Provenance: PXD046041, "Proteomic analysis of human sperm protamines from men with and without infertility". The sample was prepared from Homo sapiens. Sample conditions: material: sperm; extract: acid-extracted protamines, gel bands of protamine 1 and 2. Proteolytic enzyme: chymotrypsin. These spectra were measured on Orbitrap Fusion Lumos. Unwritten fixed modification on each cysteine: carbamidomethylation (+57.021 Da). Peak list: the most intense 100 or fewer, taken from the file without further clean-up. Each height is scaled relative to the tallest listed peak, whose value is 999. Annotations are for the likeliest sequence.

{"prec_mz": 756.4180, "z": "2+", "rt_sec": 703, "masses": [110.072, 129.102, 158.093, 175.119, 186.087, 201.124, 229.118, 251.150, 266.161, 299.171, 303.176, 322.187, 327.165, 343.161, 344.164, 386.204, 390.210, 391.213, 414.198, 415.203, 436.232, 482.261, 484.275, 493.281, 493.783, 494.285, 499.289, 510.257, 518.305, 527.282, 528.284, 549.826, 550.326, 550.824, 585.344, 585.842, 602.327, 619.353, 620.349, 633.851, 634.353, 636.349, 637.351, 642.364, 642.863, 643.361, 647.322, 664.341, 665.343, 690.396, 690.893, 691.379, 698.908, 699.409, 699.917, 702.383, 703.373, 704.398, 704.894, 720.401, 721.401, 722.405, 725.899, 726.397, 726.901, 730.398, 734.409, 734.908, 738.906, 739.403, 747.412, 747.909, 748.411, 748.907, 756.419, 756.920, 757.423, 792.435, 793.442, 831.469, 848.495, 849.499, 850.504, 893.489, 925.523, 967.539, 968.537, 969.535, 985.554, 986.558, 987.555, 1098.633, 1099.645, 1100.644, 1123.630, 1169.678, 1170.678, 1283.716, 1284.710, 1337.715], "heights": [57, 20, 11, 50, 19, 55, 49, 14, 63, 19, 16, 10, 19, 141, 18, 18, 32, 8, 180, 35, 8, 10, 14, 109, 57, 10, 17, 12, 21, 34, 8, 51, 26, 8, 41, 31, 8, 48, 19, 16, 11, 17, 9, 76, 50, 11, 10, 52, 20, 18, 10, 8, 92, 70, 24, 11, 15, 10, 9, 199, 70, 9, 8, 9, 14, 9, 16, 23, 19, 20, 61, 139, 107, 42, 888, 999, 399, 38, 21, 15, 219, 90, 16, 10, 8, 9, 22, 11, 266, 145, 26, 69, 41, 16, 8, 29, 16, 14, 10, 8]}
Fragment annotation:
  110.072 imm H
  158.093 y1-NH3
  175.119 y1
  186.087 int. NA
  201.124 a2
  229.118 b2
  251.150 int. LH
  266.161 int. HK
  299.171 int. LNA
  303.176 y2
  322.187 int. ALH
  343.161 b3
  344.164 b3 13C
  386.204 a4
  390.210 y3
  391.213 y3 13C
  414.198 b4
  415.203 b4 13C
  436.232 int. NALH
  484.275 y8-H2O^2
  493.281 y8^2
  493.783 y8^2 13C
  494.285 y8^2 13C2
  499.289 a5
  510.257 b5-NH3
  518.305 y4
  527.282 b5
  528.284 b5 13C
  549.826 y9^2
  550.326 y9^2 13C
  550.824 y9^2 13C2
  585.344 y10^2
  585.842 y10^2 13C
  602.327 y5-NH3
  619.353 y5
  633.851 y11-NH3^2
  634.353 y11-NH3^2 13C
  636.349 a6
  637.351 a6 13C
  642.364 y11^2
  642.863 y11^2 13C
  643.361 y11^2 13C2
  647.322 b6-NH3
  664.341 b6
  665.343 b6 13C
  690.396 y12-NH3^2
  690.893 y12-NH3^2 13C
  698.908 y12^2
  699.409 y12^2 13C
  699.917 y12^2 13C2
  702.383 y6-H2O
  703.373 y6-NH3
  720.401 y6
  721.401 y6 13C
  722.405 y6 13C2
  747.412 precursor-H2O^2
  747.909 precursor-NH3^2
  748.411 precursor-NH3^2 13C
  748.907 precursor-NH3^2 13C2
  756.419 precursor^2
  756.920 precursor^2 13C
  757.423 precursor^2 13C2
  792.435 b7
  793.442 b7 13C
  831.469 y7-NH3
  848.495 y7
  849.499 y7 13C
  850.504 y7 13C2
  893.489 b8
  967.539 y8-H2O
  968.537 y8-NH3
  969.535 y8-NH3 13C
  985.554 y8
  986.558 y8 13C
  987.555 y8 13C2
  1098.633 y9
  1099.645 y9 13C
  1100.644 y9 13C2
  1169.678 y10
  1170.678 y10 13C
  1283.716 y11
  1284.710 y11 13C
  1337.715 b12
Suggested sequence: DLNALHKTTKSQR
Chance of being right: 99%
PTMs: none; Backbone bonds with an ion: 12 of 12; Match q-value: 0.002; Observed mass: 1510.821 Da; Peptide ends: one end was not made by the enzyme